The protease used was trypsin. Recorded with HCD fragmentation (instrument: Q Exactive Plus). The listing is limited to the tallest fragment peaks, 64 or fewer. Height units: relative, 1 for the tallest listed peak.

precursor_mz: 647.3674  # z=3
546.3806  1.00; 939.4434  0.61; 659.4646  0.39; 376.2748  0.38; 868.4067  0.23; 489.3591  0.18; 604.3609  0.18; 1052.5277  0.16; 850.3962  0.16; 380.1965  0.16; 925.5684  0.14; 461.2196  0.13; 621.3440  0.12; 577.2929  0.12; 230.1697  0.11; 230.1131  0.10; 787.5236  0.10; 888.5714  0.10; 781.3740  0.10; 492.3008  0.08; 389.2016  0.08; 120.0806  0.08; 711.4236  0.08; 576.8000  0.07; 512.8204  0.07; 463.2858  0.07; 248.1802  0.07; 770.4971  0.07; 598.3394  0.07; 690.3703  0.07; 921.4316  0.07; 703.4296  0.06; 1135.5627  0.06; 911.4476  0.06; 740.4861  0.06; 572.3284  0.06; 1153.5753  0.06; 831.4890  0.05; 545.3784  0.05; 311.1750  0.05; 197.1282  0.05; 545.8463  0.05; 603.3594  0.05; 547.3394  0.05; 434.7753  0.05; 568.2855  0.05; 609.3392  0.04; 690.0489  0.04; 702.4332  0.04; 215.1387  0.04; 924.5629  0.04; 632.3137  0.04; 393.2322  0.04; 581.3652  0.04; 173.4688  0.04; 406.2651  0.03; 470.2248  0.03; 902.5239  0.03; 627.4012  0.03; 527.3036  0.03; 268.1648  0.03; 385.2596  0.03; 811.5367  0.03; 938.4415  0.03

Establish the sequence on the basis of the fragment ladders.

The neutral mass is 1939.080 Da for the 3+ precursor at m/z 647.3674.

Stepping through the y ions from the C-terminus, beginning from water plus a proton (19.018):
y1 376.2748: +357.2570 = K(+229.16)
y2 489.3591: +113.0843 = L/I
y3 546.3806: +57.0215 = G
y4 659.4646: +113.0840 = L/I
y5 787.5236: +128.0590 = Q
y6 888.5714: +101.0478 = T
Intact peptide (MH+) less the final y ion: 1051.52 = an unassigned stretch

Stepping through the b ions from the N-terminus, beginning from a proton (1.007):
b1 393.2322: +392.2249 = Y with the terminal +229.16
b2 492.3008: +99.0686 = V
b3 621.3440: +129.0432 = E
b4 781.3740: +160.0300 = C(+57.02)
b5 868.4067: +87.0327 = S
b6 939.4434: +71.0367 = A
b7 1052.5277: +113.0843 = L/I
b8 1153.5753: +101.0476 = T

Matched peptide: [TMT6plex]-YVEC[Carbamidomethyl]SALTQLGLK[TMT6plex]. Calculated mass: 1939.085 Da. The masses do not tell L from I, so that choice is not read from the ladders.

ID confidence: near certain, 99%
Peak annotations: 376.2748 is y1 | 489.3591 is y2 | 546.3806 is y3 | 659.4646 is y4 | 787.5236 is y5 | 888.5714 is y6 | 393.2322 is b1 | 492.3008 is b2 | 621.3440 is b3 | 781.3740 is b4 | 868.4067 is b5 | 939.4434 is b6 | 1052.5277 is b7 | 1153.5753 is b8 | 770.4971 is y5-NH3 | 850.3962 is b5-H2O | 921.4316 is b6-H2O | 1135.5627 is b8-H2O | 911.4476 is a6 | 197.1282 is internal LT-H2O | 215.1387 is internal LT | 230.1131 is internal TQ | 230.1697 is whole tag